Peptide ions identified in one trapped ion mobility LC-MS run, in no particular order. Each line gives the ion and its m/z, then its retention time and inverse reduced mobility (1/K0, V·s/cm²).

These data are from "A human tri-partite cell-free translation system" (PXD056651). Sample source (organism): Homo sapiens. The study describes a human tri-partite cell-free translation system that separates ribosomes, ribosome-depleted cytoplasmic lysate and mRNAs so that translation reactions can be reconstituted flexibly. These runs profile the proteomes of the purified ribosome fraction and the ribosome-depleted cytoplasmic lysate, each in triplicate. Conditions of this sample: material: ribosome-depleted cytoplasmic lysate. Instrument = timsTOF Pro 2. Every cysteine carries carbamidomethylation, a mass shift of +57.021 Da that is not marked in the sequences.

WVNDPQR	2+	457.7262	19.2	0.769
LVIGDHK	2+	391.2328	16.9	0.748
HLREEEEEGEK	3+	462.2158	8.8	0.756
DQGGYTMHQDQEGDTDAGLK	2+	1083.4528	31.9	1.158
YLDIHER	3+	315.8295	24.8	0.690
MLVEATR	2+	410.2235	27.2	0.755
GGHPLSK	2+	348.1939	5.1	0.713
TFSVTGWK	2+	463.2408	57.5	0.774
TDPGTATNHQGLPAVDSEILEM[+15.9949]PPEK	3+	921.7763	69.3	0.988
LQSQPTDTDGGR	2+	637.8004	12.8	0.903
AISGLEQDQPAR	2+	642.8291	31.9	0.953
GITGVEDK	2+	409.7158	17.8	0.740
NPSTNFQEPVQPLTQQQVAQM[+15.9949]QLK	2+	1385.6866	69.2	1.350
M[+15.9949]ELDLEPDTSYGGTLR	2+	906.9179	68.5	1.087
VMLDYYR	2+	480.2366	49.9	0.842
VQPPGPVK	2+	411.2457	23.1	0.718
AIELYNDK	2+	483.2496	36.2	0.802
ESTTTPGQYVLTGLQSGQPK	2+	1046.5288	71.2	1.181
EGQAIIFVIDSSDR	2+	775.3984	84.4	1.033
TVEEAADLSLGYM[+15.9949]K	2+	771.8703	59.2	1.064
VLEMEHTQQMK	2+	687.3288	26.1	0.999
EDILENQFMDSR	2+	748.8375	69.4	0.995
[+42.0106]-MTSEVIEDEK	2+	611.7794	58.7	0.902
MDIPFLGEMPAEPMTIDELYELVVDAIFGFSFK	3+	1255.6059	108.7	1.302
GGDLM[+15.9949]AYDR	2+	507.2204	23.1	0.824
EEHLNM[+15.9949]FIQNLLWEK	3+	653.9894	99.3	0.841
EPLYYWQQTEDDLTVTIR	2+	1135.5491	96.5	1.231
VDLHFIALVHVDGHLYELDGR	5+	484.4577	92.8	0.858
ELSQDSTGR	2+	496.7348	9.9	0.808
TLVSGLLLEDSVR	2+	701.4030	86.8	0.994
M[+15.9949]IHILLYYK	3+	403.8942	65.7	0.767
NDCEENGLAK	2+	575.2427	13.3	0.868
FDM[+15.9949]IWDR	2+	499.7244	55.4	0.820
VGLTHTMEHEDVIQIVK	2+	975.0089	59.4	1.209
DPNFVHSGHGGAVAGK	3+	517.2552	19.9	0.839
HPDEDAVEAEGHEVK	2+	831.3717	19.0	1.075